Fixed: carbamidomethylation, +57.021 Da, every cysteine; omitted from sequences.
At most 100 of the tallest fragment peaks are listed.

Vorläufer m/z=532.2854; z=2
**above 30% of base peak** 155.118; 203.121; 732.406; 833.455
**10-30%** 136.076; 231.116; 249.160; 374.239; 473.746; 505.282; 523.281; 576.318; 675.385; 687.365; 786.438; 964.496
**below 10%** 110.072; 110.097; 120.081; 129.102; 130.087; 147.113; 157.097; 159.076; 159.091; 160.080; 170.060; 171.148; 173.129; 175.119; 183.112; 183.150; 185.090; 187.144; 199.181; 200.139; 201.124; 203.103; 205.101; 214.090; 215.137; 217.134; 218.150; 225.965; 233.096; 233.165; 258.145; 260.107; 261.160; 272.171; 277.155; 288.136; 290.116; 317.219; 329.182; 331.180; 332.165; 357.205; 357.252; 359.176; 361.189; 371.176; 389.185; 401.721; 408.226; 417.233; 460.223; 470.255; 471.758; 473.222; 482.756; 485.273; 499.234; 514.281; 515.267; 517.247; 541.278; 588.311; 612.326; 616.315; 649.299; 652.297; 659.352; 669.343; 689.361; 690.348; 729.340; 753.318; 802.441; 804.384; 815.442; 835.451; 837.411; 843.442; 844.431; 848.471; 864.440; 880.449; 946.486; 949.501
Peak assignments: 833.455 (y9); 203.121 (a2); 732.406 (y8); 576.318 (y6); 231.116 (b2); 473.746 (y10-H2O++); 964.496 (y10); 505.282 (y5); 675.385 (y7); 523.281 (precursor-H2O++); 374.239 (y4); 218.150 (y2); 129.102 (y1-H2O); 147.113 (y1); 946.486 (y10-H2O); 258.145 (internal TGV); 205.101 (internal MT-CO); 130.087 (y1-NH3); 371.176 (b4-H2O); 233.096 (internal MT); 201.124 (y2-NH3); 332.165 (b3); 408.226 (y9-H2O++); 815.442 (y9-H2O); 389.185 (b4); 359.176 (internal GVAM); 417.233 (y9++); 317.219 (y3); 329.182 (internal TGVA); 288.136 (internal MGV); 159.076 (internal TG); 729.340 (b8-H2O); 482.756 (y10++); 260.107 (internal AMG); 157.097 (internal GV); 290.116 (internal MTG); 200.139 (y2-H2O); 541.278 (b6-H2O); 361.189 (a4)
Best match: VMTGVAMGVAK
Assignment confidence: 99%
Modifications: none | Formula: C45H82N12O13S2 | Mass error: -0.3 ppm | Intensity explained: 64% | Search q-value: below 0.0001 | Observed mass: 1062.556 Da

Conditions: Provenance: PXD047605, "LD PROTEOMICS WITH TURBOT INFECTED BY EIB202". The specimen is from Scophthalmus maximus. Conditions of this sample: material: liver lipid droplets; time: 48 hours post-injection; treatment: PBS injection (control). Protease used: trypsin. Which instrument and fragmentation? Q Exactive HF and HCD.